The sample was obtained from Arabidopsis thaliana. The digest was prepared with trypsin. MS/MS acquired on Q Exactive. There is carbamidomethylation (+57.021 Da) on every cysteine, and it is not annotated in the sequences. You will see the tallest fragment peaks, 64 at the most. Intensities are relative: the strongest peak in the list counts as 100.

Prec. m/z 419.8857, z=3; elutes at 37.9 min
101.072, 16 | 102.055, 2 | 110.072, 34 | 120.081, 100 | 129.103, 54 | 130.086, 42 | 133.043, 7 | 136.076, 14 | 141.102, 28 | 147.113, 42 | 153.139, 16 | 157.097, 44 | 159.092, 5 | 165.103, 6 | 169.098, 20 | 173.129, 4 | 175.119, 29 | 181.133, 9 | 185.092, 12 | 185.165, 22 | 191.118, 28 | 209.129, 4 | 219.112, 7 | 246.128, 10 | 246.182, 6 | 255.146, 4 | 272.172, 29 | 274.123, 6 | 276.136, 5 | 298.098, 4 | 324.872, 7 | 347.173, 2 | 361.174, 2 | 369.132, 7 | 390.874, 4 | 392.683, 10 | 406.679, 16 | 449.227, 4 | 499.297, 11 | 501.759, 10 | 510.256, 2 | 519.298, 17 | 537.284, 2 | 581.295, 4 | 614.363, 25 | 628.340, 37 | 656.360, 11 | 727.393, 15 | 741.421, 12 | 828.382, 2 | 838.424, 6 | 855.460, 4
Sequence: SPAFQAHCLVK [99%]
PTMs: only the fixed ones; Chemical formula: C56H88N16O15S; Calculated monoisotopic mass: 1256.6336 Da; Matched intensity: 67%; Cleavages seen: 9 of 10; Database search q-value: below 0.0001; Neutral mass: 1256.635 Da; Residues whose order the peaks leave open: C8-L9
Peaks accounted for:
- immonium Q, 101.072
- immonium H, 110.072
- immonium F, 120.081
- y1-H2O, 129.103
- y1-NH3, 130.086
- immonium C(cam), 133.043
- internal-PA-CO, 141.102
- y1, 147.113
- a2, 157.097
- internal-PA, 169.098
- b2, 185.092
- internal-AF-CO, 191.118
- internal-AF, 219.112
- internal-CL-CO, 246.128
- y2, 246.182
- internal-CL, 274.123
- internal-FQ, 276.136
- internal-HC, 298.098
- internal-AFQ, 347.173
- b7-H2O^2+, 361.174
- internal-AHC, 369.132
- y10^3+, 390.874
- y8^2+, 501.759
- y4, 519.298
- y9^2+, 537.284
- y5, 656.360
- y6, 727.393
- y7-NH3, 838.424
- y7, 855.460